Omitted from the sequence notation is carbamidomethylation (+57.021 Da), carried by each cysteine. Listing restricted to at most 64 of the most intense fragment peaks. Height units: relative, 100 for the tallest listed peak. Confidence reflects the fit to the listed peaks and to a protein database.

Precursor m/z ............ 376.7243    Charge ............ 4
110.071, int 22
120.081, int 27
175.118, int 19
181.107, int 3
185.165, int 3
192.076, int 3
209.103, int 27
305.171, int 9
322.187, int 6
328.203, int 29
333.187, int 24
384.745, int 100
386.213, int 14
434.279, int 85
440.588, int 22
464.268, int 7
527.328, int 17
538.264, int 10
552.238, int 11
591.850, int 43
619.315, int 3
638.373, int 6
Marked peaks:
175.12 y1
386.21 y3
328.20 y5(2+)
384.75 y6(2+)
434.28 y7(2+)
527.33 y9(2+)
591.85 y10(2+)
440.59 y11(3+)
464.27 y12(3+)
322.19 b3
538.26 b5
638.37 y5-NH3
619.32 b6-H2O
181.11 AH-CO internal
209.10 AH internal
110.07 immonium H
Peptide matches:
  LAHESVVLLRPNR (confidence 0.99)
Modified residues: none | Molecular formula: C66H114N22O18 | Precursor error: -0.0 ppm | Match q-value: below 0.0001 | Protein match: Transcriptional regulator, GntR family (PP_4283, Q88F16) | Protein positions: 69-81 | Protein's organism: Pseudomonas putida | Neutral mass: 1502.868 Da | Order not shown by the fragments: L9-R10, P11-N12

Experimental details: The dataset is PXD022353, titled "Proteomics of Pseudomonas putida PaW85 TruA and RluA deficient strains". Species sampled: Pseudomonas putida KT2440. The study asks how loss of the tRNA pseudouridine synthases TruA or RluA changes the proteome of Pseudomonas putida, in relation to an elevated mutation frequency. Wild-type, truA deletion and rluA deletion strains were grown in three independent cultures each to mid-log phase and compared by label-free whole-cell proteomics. Recorded for this sample: strain: PaW85 (KT2440 isogenic); material: whole cells; genotype: wild type; medium: M9 glucose + casamino acids; time: mid-log phase. Digested with trypsin. Mass spectrometer: LTQ Orbitrap XL.